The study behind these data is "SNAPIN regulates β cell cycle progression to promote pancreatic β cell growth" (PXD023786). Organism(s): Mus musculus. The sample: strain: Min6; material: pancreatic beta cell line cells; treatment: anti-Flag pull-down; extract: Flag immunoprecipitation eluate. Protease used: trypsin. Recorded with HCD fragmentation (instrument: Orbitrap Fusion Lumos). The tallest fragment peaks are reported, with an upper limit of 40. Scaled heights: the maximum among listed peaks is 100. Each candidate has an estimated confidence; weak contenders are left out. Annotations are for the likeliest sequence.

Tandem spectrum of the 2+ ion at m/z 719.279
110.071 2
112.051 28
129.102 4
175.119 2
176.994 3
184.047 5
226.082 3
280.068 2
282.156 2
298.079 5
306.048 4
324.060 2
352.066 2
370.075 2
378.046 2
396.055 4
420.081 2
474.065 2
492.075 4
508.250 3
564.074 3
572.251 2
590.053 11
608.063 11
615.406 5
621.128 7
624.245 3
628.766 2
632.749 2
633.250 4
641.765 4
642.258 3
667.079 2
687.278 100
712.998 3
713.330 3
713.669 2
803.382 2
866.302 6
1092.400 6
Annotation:
y1+: 175.119
b2-CH4SO+: 282.156
b4-CH4SO+: 508.250
b4+: 572.251
precursor-CH4SO++: 687.278
y7+: 866.302
y9+: 1092.400
Putative IDs:
* [Acetyl]-M[Oxidation]RPEPGGC[Carbamidomethyl]C[Carbamidomethyl]C[Carbamidomethyl]R - 90%
Formula: C53H88N20O19S4; Calculated mass: 1436.5417 Da; Share of listed intensity explained: 46%; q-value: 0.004; Species: Mus musculus; Measured neutral mass: 1436.543 Da; Order taken from the database: M1-R2, P3-E4, P5-C10